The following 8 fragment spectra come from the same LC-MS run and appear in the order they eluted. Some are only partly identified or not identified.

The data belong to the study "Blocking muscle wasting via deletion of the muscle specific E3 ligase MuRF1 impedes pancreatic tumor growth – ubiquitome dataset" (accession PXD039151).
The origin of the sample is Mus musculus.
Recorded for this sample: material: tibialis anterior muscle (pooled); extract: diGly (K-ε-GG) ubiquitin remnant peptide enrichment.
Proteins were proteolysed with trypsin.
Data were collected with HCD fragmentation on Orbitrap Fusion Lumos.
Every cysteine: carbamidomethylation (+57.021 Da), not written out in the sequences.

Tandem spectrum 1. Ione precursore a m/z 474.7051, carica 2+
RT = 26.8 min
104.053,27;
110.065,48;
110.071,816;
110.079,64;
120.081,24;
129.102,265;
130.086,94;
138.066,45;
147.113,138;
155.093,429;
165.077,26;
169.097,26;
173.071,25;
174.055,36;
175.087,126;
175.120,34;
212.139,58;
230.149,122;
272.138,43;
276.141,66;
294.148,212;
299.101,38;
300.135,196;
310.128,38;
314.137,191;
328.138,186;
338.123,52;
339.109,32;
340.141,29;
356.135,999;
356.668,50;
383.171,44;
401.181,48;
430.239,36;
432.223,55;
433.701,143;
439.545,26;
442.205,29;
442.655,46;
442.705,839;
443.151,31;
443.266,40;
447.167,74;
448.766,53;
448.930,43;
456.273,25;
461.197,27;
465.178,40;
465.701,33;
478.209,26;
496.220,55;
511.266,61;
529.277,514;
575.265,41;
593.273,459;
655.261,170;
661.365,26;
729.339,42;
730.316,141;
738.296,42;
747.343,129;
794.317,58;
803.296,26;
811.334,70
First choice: not identified

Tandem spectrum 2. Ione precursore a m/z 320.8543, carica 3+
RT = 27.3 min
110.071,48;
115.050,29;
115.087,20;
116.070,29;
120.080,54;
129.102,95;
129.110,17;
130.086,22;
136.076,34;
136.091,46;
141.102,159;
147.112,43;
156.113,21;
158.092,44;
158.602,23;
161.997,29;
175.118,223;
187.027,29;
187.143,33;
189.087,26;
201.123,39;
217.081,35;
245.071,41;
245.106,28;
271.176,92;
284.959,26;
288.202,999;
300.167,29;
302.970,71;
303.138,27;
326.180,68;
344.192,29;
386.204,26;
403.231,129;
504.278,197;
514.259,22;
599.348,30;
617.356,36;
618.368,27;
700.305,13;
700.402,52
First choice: K[GG]TLTDLR
Est. probability: 0.95
Monoisotopic mass: 959.5400 Da
Intensity explained: 67%
From protein: Titin (Ttn, A2ASS6)
Fragment matches: 288.202 y_2 | 175.118 y_1 | 504.278 y_4 | 403.231 y_3 | 271.176 y_2-NH3 | 326.180 b_2-H2O | 700.402 y_6-H2O | 136.091 y_2-NH3²⁺ | 158.092 y_1-NH3 | 617.356 y_5 | 217.081 TD internal | 599.348 y_5-H2O | 344.192 b_2 | 386.204 y_3-NH3 | 189.087 TD-CO internal

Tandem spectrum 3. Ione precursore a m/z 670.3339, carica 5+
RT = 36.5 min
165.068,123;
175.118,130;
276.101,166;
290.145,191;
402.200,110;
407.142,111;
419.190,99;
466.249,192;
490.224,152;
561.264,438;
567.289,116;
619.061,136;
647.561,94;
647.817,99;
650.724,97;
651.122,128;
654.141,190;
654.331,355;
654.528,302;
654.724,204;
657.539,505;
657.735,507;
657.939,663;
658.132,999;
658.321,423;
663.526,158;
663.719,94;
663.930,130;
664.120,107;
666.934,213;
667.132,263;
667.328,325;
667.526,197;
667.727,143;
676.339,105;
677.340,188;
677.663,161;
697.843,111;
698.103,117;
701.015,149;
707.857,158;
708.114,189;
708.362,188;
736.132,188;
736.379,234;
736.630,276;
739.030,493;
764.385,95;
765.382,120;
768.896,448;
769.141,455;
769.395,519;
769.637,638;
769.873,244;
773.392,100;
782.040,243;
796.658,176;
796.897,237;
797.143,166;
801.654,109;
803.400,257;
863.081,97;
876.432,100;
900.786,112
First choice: unassigned

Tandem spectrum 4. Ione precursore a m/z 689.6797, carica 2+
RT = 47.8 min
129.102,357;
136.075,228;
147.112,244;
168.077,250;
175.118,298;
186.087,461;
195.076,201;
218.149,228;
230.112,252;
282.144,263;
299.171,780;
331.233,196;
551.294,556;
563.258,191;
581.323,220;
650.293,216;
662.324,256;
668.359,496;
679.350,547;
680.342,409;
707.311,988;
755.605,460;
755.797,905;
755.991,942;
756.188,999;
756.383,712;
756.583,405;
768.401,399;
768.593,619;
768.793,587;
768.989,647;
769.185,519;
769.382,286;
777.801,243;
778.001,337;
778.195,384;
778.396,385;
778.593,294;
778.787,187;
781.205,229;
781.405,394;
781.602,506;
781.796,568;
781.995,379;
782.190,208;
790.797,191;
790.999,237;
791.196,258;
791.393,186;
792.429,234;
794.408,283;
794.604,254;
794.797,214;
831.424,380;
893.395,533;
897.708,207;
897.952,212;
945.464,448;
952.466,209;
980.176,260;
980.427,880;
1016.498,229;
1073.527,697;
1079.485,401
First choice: no peptide assigned

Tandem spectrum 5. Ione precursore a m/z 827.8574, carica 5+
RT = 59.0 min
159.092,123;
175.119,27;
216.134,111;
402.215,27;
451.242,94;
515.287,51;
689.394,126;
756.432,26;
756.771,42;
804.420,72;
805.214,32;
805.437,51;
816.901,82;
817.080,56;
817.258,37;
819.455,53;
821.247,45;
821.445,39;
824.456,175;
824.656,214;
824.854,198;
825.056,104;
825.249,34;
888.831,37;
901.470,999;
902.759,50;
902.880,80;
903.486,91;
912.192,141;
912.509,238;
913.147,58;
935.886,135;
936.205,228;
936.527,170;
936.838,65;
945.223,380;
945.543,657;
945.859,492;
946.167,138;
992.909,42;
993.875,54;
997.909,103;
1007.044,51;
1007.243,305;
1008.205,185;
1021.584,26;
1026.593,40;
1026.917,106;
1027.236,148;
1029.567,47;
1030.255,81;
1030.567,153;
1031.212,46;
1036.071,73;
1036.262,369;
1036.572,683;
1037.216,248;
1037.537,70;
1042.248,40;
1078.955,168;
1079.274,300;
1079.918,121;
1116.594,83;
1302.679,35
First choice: QTHIVRAGVSIRLFIAYQGRPTPTAVWSKPDSNLSIR
Est. probability: 0.90
Monoisotopic mass: 4134.2603 Da
Intensity explained: 28%
From protein: Titin (Ttn, A2ASS6)
Fragment matches: 901.470 y_8 | 824.656 p-NH3⁵⁺+i | 824.854 p-NH3⁵⁺+2i | 824.456 p-NH3⁵⁺ | 912.192 b_25³⁺ | 689.394 y_6 | 159.092 imm W | 825.056 p-NH3⁵⁺+3i | 451.242 y_8²⁺ | 1116.594 y_10 | 804.420 y_7 | 515.287 y_9²⁺ | 1029.567 y_9 | 756.771 b_20³⁺+i | 1302.679 y_11 | 402.215 WSK internal | 175.119 y_1 | 756.432 b_20³⁺

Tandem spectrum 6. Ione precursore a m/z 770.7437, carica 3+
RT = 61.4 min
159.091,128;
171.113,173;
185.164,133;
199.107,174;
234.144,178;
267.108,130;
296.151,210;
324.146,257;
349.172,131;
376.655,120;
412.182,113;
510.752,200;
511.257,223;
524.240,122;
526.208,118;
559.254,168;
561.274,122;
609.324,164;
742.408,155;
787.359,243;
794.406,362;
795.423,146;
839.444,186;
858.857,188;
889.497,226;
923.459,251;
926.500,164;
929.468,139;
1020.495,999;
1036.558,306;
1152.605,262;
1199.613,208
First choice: no reliable match

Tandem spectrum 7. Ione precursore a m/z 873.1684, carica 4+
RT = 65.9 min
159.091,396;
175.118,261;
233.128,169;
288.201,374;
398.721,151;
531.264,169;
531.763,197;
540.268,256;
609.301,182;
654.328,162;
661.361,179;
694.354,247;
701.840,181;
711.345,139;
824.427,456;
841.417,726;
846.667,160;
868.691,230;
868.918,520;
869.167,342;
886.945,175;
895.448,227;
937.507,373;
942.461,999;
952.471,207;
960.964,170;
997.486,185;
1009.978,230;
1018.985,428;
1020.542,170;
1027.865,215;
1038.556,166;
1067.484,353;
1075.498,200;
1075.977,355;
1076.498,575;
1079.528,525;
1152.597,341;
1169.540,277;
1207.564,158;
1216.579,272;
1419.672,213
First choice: none found

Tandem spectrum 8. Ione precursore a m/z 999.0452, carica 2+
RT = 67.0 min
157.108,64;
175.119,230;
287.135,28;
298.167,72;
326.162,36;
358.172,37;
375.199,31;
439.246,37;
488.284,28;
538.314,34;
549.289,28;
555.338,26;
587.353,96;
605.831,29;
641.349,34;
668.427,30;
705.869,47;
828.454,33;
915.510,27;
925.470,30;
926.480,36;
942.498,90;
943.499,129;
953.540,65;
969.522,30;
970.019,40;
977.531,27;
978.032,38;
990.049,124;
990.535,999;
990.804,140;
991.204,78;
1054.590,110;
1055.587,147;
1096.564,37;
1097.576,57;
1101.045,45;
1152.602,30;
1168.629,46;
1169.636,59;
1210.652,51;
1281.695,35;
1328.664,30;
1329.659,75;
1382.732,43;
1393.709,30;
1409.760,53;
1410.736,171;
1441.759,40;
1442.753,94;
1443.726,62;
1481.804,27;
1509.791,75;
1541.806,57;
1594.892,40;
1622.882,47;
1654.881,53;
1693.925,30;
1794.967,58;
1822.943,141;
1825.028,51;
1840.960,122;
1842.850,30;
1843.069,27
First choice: unassigned